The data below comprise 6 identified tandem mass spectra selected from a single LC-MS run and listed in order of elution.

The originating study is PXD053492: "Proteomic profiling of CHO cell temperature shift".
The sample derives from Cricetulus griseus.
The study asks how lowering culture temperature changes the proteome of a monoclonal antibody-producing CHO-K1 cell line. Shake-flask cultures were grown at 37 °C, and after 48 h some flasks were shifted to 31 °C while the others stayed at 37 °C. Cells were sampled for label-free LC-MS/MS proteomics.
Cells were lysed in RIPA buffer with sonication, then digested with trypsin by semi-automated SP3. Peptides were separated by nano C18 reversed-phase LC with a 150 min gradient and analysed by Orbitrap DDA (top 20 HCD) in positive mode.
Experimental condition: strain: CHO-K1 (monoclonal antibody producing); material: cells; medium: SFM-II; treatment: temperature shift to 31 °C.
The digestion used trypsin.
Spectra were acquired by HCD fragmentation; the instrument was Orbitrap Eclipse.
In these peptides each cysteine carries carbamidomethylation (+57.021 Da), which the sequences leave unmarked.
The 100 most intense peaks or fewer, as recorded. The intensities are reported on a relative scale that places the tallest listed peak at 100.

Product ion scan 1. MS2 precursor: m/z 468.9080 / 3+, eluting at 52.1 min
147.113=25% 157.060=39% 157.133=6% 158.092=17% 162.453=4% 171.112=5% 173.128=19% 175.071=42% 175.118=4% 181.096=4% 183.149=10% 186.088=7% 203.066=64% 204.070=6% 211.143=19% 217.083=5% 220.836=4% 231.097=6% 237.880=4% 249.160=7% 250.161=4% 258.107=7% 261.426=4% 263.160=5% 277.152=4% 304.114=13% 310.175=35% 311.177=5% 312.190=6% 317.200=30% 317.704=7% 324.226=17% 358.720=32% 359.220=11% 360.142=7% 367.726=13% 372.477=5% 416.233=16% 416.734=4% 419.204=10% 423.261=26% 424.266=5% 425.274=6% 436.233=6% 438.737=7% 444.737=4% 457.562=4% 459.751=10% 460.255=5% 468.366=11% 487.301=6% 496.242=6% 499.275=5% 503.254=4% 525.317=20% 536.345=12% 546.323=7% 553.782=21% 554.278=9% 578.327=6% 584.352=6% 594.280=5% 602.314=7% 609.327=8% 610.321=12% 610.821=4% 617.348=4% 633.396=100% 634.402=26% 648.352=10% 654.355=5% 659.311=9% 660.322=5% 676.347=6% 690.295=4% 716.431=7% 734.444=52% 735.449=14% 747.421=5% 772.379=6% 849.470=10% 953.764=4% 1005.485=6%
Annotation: 158.092 -> a2; 175.118 -> y1; 186.088 -> b2; 419.204 -> y3; 438.737 -> y7++; 503.254 -> y8++; 553.782 -> y9++; 578.327 -> y10-CH4SO++; 584.352 -> y5-CH4SO; 610.321 -> y10++; 610.821 -> y10++ M+1; 648.352 -> y5; 747.421 -> y6; 1005.485 -> y8
Candidates:
1) NALTEEVTKPM[Oxidation]R 0.90
Formula: C58H101N17O21S
Backbone bonds with an ion: 8 of 11
Probable co-eluting peptide: SDTPLIYK [z=2] - 147.113 -> y1; 203.066 -> b2; 304.114 -> b3; 310.175 -> y2; 423.261 -> y3; 536.345 -> y4; 633.396 -> y5; 734.444 -> y6; 849.470 -> y7

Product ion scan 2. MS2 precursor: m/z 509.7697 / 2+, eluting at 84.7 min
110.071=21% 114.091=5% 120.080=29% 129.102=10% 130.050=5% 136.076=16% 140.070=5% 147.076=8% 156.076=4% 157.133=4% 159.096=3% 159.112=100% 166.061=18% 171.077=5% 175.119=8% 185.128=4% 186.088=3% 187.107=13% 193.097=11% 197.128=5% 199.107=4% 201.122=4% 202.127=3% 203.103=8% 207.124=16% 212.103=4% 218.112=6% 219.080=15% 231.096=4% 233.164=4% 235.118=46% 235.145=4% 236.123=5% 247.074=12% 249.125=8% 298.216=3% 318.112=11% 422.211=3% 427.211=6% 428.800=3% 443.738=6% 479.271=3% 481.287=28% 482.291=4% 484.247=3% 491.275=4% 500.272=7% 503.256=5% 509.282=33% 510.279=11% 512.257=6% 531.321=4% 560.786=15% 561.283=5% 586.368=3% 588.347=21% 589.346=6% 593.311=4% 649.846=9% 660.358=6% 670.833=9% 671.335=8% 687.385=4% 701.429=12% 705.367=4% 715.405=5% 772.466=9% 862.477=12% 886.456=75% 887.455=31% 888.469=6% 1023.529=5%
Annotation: 175.119 -> y1; 219.080 -> a2; 247.074 -> b2; 318.112 -> b3; 443.738 -> y9-NH3++; 531.321 -> y5; 588.347 -> y6; 589.346 -> y6 M+1; 701.429 -> y7; 772.466 -> y8
Candidates:
1) DMALGSVLGR 0.90
Formula: C42H75N13O14S
Backbone bonds with an ion: 5 of 9

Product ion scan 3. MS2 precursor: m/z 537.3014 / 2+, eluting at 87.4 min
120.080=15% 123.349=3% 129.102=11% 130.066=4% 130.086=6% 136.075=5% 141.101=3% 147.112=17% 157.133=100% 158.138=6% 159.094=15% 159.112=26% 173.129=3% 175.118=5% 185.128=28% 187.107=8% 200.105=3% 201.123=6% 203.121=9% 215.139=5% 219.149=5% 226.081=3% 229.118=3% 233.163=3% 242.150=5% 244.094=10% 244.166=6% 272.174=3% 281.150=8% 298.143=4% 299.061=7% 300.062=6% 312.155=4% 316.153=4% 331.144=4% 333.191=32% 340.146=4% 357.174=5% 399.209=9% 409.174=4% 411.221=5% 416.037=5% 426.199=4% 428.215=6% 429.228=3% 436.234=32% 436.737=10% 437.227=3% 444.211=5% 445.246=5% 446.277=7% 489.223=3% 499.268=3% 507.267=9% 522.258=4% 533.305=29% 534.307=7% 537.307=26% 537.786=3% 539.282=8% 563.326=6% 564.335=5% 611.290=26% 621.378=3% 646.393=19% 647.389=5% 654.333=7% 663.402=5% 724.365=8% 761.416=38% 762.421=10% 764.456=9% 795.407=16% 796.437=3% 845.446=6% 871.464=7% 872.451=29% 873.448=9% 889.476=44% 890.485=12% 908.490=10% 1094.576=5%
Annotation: 129.102 -> y1-H2O; 130.086 -> y1-NH3; 147.112 -> y1; 157.133 -> a2; 158.138 -> a2 M+1; 159.094 -> imm(W); 173.129 -> internal IS-CO; 185.128 -> b2; 201.123 -> internal IS; 229.118 -> internal DI; 242.150 -> internal LQ; 244.094 -> internal QD; 333.191 -> y2; 357.174 -> internal LQD; 428.215 -> b4; 436.234 -> y7-H2O++; 436.737 -> y7-H2O++ M+1; 445.246 -> y7++; 446.277 -> y3; 533.305 -> y4; 534.307 -> y4 M+1; 646.393 -> y5; 761.416 -> y6; 762.421 -> y6 M+1; 871.464 -> y7-H2O; 872.451 -> y7-NH3; 873.448 -> y7-NH3 M+1; 889.476 -> y7; 890.485 -> y7 M+1
Candidates:
1) ALQDISLWK 0.99
Formula: C50H80N12O14
Backbone bonds with an ion: 7 of 8
Species: Cricetulus griseus
Probable co-eluting peptide: SVMAQWLAIPDHSR [z=3] - 175.118 -> y1; 187.107 -> b2; 399.209 -> y3; 611.290 -> y5; 795.407 -> y7; 908.490 -> y8; 1094.576 -> y9

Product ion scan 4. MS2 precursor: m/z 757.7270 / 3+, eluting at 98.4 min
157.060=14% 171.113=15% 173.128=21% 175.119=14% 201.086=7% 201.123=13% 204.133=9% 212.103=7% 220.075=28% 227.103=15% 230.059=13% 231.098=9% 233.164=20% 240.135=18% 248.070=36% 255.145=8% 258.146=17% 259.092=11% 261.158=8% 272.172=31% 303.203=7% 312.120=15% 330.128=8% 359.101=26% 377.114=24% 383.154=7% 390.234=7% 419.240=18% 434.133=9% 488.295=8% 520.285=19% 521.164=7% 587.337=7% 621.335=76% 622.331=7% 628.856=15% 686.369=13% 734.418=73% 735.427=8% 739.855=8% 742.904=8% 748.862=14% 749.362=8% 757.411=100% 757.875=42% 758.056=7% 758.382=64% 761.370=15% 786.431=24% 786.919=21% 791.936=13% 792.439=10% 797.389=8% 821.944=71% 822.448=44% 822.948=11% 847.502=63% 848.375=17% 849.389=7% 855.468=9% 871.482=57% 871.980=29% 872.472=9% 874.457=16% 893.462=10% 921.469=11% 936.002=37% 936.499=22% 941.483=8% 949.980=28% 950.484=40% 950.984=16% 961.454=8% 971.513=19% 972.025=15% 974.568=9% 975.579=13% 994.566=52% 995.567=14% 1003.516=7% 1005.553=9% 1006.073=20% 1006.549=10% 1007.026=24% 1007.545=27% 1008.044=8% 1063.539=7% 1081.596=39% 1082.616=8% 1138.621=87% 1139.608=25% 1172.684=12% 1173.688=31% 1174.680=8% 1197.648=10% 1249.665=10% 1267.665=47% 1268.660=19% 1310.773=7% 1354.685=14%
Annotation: 175.119 -> y1; 231.098 -> a2; 240.135 -> internal VAS-H2O; 255.145 -> y2-NH3; 258.146 -> internal VAS; 259.092 -> b2; 272.172 -> y2; 312.120 -> b3-H2O; 330.128 -> b3; 383.154 -> b4-H2O; 628.856 -> y12++; 686.369 -> y13++; 742.904 -> y14++; 786.431 -> y15++; 821.944 -> y16++; 822.448 -> y16++ M+1; 822.948 -> y16++ M+2; 871.482 -> y17++; 871.980 -> y17++ M+1; 936.002 -> y18++; 936.499 -> y18++ M+1; 971.513 -> y19++; 1007.026 -> y20++; 1139.608 -> y11-H2O; 1354.685 -> y13-NH3
Candidates:
1) EEAAEVASLDVANIISSSGRPR 0.90
Formula: C94H159N29O36
Backbone bonds with an ion: 11 of 21
Species: Cricetulus griseus

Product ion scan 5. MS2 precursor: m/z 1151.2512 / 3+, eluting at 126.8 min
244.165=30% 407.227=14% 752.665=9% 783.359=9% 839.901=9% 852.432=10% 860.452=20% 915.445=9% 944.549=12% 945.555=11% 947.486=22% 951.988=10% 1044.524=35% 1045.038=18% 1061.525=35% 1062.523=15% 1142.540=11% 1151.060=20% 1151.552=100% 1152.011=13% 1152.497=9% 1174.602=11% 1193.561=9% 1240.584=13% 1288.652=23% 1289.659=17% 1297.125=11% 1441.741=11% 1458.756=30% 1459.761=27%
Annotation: 244.165 -> y2; 407.227 -> y3; 783.359 -> b16++; 839.901 -> b17++; 860.452 -> y7; 947.486 -> y8; 1045.038 -> y19++; 1061.525 -> y9; 1062.523 -> y9 M+1; 1174.602 -> y10; 1193.561 -> b12; 1288.652 -> y11; 1289.659 -> y11 M+1; 1441.741 -> y13-NH3; 1458.756 -> y13; 1459.761 -> y13 M+1
Candidates:
1) AAETDPGMVHLALGSDLTTLGLNLNSPENLYPK 0.90
Formula: C151H243N39O51S
Backbone bonds with an ion: 12 of 32

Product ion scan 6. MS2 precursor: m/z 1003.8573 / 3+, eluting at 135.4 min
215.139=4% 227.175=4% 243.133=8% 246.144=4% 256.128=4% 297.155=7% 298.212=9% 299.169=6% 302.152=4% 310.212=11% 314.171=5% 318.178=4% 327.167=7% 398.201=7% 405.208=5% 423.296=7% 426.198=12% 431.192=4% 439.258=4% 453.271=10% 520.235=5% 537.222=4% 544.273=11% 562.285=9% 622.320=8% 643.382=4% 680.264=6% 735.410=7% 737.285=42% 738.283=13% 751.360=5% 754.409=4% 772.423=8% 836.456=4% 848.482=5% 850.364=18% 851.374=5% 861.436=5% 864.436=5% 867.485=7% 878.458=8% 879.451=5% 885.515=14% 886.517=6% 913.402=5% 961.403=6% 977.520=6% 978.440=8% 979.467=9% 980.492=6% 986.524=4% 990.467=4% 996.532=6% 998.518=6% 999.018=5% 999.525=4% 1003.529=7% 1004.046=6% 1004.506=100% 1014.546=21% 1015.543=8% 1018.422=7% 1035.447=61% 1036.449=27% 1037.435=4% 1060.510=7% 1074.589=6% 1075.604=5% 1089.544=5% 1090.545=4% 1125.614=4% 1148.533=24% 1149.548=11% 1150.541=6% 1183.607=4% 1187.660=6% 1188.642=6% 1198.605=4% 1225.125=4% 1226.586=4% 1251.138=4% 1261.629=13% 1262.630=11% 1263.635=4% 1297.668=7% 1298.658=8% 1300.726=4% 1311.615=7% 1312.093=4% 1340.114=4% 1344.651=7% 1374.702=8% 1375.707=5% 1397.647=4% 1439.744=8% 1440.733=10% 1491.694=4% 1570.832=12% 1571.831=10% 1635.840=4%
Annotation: 215.139 -> a2; 227.175 -> internal LL; 243.133 -> b2; 297.155 -> internal PAQ; 299.169 -> internal LGQ; 310.212 -> internal PVI; 314.171 -> b3; 318.178 -> y3; 405.208 -> y4; 423.296 -> internal PVIL; 426.198 -> internal EPAQ; 453.271 -> internal PLLE; 520.235 -> y5; 544.273 -> b5-H2O; 562.285 -> b5; 622.320 -> internal PAQEPV; 680.264 -> y6; 737.285 -> y7; 738.283 -> y7 M+1; 754.409 -> b7-H2O; 772.423 -> b7; 850.364 -> y8; 851.374 -> y8 M+1; 867.485 -> b8-H2O; 885.515 -> b8; 886.517 -> b8 M+1; 961.403 -> y9-NH3; 978.440 -> y9; 996.532 -> b9-H2O; 998.518 -> y19++; 999.018 -> y19++ M+1; 999.525 -> y19++ M+2; 1014.546 -> b9; 1015.543 -> b9 M+1; 1018.422 -> y10-NH3; 1035.447 -> y10; 1036.449 -> y10 M+1; 1148.533 -> y11; 1261.629 -> y12; 1262.630 -> y12 M+1; 1263.635 -> y12 M+2; 1374.702 -> y13; 1375.707 -> y13 M+1; 1439.744 -> b13; 1570.832 -> y15; 1571.831 -> y15 M+1; 1635.840 -> b15
Candidates:
1) IEAFTPLLEPAQEPVILLGQIGCDSNGK 0.99
Formula: C134H217N33O43S
Backbone bonds with an ion: 18 of 27
Species: Cricetulus griseus